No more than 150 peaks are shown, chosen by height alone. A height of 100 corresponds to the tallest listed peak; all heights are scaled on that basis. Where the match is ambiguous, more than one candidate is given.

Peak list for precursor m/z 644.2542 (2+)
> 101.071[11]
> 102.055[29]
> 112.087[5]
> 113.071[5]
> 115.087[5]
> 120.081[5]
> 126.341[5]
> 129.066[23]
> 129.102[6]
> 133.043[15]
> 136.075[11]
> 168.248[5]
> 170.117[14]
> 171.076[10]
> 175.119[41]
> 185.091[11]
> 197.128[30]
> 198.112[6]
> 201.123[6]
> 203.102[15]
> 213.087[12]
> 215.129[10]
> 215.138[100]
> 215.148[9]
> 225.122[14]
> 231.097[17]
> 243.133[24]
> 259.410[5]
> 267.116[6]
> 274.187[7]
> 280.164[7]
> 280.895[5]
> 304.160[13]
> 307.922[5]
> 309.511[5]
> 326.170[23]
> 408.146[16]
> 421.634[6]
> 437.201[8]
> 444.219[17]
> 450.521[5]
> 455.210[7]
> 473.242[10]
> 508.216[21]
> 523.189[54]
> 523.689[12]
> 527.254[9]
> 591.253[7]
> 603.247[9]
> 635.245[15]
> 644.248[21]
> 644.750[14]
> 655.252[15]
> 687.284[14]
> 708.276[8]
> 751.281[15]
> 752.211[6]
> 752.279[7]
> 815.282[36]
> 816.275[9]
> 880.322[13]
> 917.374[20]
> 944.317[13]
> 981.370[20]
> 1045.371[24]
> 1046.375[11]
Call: EITEC[Carbamidomethyl]M[Oxidation]GM[Oxidation]ER
Confidence: 99%
Mods: carbamidomethylation on C5, oxidation on M6 and oxidation on M8; Chemical formula: C48H82N14O21S3; Calculated monoisotopic mass: 1286.4941 Da; Precursor mass error: -0.2 ppm; Backbone bonds with an ion: 7 of 9; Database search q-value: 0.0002; Precursor neutral mass: 1286.494 Da; Stretches of unproven order: E1-I2, G7-M8
Annotated peaks: 175.12: y1, 304.16: y2, 508.22: y4, 655.25: y5, 815.28: y6, 408.15: y6^2, 944.32: y7, 1045.37: y8, 523.19: y8^2, 243.13: b2, 444.22: y4-CH4SO, 591.25: y5-CH4SO, 751.28: y6-CH4SO, 880.32: y7-CH4SO, 981.37: y8-CH4SO, 225.12: b2-H2O, 326.17: b3-H2O, 455.21: b4-H2O, 102.06: a1, 215.14: a2, 635.25: precursor-H2O^2, 644.25: precursor^2, 203.10: TE-CO internal, 213.09: TE-H2O internal, 231.10: TE internal, 112.09: imm R-NH3, 133.04: imm C(cam), 523.69: y8^2 M+1, 644.75: precursor^2 M+1, 752.28: y6-CH4SO M+1, 1046.38: y8 M+1

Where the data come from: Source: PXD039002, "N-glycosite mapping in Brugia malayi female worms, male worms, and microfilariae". The sample originates from Brugia malayi. Sample details: material: whole worms; time: adult male; treatment: PNGase F deglycosylation in 18O water; extract: total tryptic peptides (no enrichment). Digestion enzyme: trypsin. The measurements were made on Q Exactive.